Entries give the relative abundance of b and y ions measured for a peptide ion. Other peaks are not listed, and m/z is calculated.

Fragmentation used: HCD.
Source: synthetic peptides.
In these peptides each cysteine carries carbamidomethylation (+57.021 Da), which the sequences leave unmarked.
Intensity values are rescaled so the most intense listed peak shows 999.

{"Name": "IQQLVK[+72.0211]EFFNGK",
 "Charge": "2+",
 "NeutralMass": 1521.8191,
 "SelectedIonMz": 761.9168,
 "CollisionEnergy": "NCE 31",
 "mzs": [147.113, 204.134, 242.150, 318.177, 370.208, 456.263, 465.246, 483.293, 520.774, 577.316, 582.361, 612.314, 688.864, 705.375, 741.357, 782.477, 911.520, 941.473, 1040.541, 1058.588, 1153.625, 1205.656, 1281.684, 1376.721, 1409.742],
 "intensities": [91, 262, 999, 329, 544, 4, 253, 115, 1, 36, 19, 214, 109, 2, 165, 12, 3, 167, 88, 1, 32, 1, 18, 6, 2],
 "annotation": ["y1", "y2", "b2", "y3", "b3", "b7^2+", "y4", "b4", "y8^2+", "y9^2+", "b5", "y5", "b11^2+", "y11^2+", "y6", "b6", "b7", "y7", "y8", "b8", "y9", "b9", "y10", "b11", "y11"]}

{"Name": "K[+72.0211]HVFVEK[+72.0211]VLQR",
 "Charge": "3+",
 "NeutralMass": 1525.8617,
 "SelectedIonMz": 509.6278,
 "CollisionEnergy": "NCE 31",
 "mzs": [152.092, 175.119, 208.634, 303.178, 338.182, 342.197, 358.227, 406.719, 416.262, 422.748, 437.251, 506.777, 515.330, 584.319, 663.880, 683.388, 715.446, 812.430, 844.489, 943.557, 1012.546, 1111.615],
 "intensities": [13, 664, 84, 546, 410, 8, 84, 12, 961, 23, 440, 71, 999, 340, 11, 355, 335, 268, 215, 7, 133, 5],
 "annotation": ["y2^2+", "y1", "y3^2+", "y2", "b2", "b5^2+", "y5^2+", "b6^2+", "y3", "y6^2+", "b3", "b7^2+", "y4", "b4", "y10^2+", "b5", "y5", "b6", "y6", "y7", "b7", "b8"]}

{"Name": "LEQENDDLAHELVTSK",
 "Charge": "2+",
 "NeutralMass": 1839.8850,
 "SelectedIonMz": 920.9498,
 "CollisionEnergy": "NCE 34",
 "mzs": [147.113, 234.145, 243.134, 335.193, 371.193, 434.261, 500.235, 547.345, 676.388, 813.446, 884.484, 997.568, 1112.595, 1165.512, 1227.622, 1294.555, 1341.664, 1407.639, 1470.707, 1506.707],
 "intensities": [519, 581, 595, 999, 693, 518, 106, 383, 278, 614, 480, 247, 261, 222, 290, 337, 453, 209, 267, 225],
 "annotation": ["y1", "y2", "b2", "y3", "b3", "y4", "b4", "y5", "y6", "y7", "y8", "y9", "y10", "b10", "y11", "b11", "y12", "b12", "y13", "b13"]}

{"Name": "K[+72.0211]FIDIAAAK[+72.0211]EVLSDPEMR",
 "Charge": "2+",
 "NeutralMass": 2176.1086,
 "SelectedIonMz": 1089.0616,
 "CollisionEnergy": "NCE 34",
 "mzs": [175.119, 306.159, 348.192, 461.276, 532.255, 576.303, 647.282, 689.387, 734.314, 760.424, 847.398, 946.466, 1075.509, 1231.657, 1275.625, 1346.662, 1417.699, 1488.736, 1601.820, 1716.847],
 "intensities": [811, 169, 221, 176, 999, 187, 76, 45, 88, 46, 126, 120, 107, 108, 148, 229, 229, 299, 92, 114],
 "annotation": ["y1", "y2", "b2", "b3", "y4", "b4", "y5", "b5", "y6", "b6", "y7", "y8", "y9", "b10", "y10", "y11", "y12", "y13", "y14", "y15"]}